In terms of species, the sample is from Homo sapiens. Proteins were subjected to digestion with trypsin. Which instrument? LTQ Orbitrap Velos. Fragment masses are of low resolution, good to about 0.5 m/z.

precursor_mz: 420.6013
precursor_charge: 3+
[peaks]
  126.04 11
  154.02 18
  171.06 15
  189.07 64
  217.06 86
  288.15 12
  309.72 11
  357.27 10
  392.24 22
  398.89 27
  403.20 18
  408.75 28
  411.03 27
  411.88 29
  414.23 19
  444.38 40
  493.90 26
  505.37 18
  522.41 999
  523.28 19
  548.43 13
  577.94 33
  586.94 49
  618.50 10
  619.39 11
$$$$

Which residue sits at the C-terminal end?
Lysine, symbol K.

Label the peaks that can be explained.
| m/z | ion |
|---|---|
| 189.07 | a2 |
| 217.06 | b2 |
| 392.24 | y3 |
| 493.90 | y9 2+ |
| 522.41 | y10 2+ |
| 577.94 | y11-H2O 2+ |
| 586.94 | y11 2+ |

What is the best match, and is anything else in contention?
SEGVVAVLLTK[Label:13C(6)15N(2)]K[Label:13C(6)15N(2)] [0.99]

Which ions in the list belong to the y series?
y3, y9, y10 and y11.

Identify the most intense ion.
The signal at m/z 522.41 is annotated y10 2+: the last 10 residues (GVVAVLLTKK), charge 2+.

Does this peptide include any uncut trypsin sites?
None present.